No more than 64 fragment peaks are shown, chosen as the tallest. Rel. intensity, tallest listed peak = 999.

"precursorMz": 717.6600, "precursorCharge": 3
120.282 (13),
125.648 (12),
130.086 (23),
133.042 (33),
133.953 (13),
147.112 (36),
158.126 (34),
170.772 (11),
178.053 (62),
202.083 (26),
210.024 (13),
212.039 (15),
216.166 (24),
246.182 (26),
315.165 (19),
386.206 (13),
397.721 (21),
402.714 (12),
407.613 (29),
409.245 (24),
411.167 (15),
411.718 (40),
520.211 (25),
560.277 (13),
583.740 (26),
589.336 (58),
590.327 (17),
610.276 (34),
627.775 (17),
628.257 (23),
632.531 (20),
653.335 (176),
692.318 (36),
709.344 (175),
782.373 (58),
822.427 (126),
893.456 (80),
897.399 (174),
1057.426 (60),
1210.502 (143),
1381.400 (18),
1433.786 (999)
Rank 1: QAHLC[+57.0215]VLASNC[+57.0215]DEPM[+15.9949]YVK (firm, 99%)
PTMs: carbamidomethylation on C5, carbamidomethylation on C11 and oxidation on M15; Theoretical neutral mass: 2149.9595 Da; Precursor mass error: -0.6 ppm; Bond coverage: 11 of 17; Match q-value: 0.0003; Species: Homo sapiens; Neutral mass: 2149.958 Da
Matched peaks:
147.11: y1+
246.18: y2+
409.25: y3+
653.34: y5+
782.37: y6+
897.40: y7+
1057.43: y8+
610.28: b5+
709.34: b6+
822.43: b7+
411.72: b7++
893.46: b8+
130.09: y1-NH3+
589.34: y5-CH4SO+
520.21: y8-H2O++
692.32: b6-NH3+
402.71: b7-H2O++
133.04: immonium C(cam)

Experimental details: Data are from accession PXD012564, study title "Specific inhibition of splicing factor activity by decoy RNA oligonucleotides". The sample comes from Homo sapiens. Sample conditions: strain: HEK293; material: nuclear extract; extract: biotinylated RNA oligonucleotide pull-down. Proteins were subjected to digestion with trypsin. Data were collected on Q Exactive. Fragment m/z values are singly charged equivalents where a charge could be assigned, and as recorded otherwise.